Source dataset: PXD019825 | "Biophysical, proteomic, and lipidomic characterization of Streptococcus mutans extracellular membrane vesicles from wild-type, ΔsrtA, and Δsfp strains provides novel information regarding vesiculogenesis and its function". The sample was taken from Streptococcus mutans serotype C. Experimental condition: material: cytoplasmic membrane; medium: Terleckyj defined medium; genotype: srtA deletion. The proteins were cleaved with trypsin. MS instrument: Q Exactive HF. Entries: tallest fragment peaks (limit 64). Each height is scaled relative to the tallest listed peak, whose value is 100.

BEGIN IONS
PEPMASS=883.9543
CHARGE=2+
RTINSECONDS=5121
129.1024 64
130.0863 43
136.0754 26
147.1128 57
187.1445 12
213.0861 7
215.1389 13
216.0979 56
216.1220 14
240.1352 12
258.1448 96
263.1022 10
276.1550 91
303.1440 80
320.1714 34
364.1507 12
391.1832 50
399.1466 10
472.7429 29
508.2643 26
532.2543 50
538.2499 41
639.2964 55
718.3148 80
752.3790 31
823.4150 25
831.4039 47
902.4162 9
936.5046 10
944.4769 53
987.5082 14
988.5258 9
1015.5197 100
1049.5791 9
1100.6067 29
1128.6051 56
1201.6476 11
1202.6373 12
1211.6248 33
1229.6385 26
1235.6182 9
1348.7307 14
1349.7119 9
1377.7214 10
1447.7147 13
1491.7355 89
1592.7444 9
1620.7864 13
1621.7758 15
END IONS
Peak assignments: 147.1128 y1 | 276.1550 y2 | 391.1832 y3 | 538.2499 y4 | 639.2964 y5 | 752.3790 y6 | 823.4150 y7 | 936.5046 y8 | 1049.5791 y9 | 1447.7147 y13 | 320.1714 b2 | 532.2543 b4 | 718.3148 b6 | 831.4039 b7 | 944.4769 b8 | 472.7429 b8^2 | 1015.5197 b9 | 508.2643 b9^2 | 1128.6051 b10 | 1229.6385 b11 | 1491.7355 b13 | 1620.7864 b14 | 129.1024 y1-18 | 130.0863 y1-17 | 258.1448 y2-18 | 303.1440 b2-17 | 1211.6248 b11-18 | 1100.6067 a10 | 1201.6476 a11 | 187.1445 int. LT-28 | 213.0861 int. PD | 215.1389 int. LT | 263.1022 int. FD | 364.1507 int. TFD | 136.0754 Y immonium
Rank 1: YRPDADILALTFDEK (0.99)
Mods: none
Calculated mass: 1765.8887 Da
Share of listed intensity explained: 88%
Bonds covered: 11 of 14
Source protein: Pyruvate kinase (pyk, A0AAX1K3G1)
Taxon: Streptococcus mutans
Order taken from the database: Y1-R2, P3-D4, A5-D6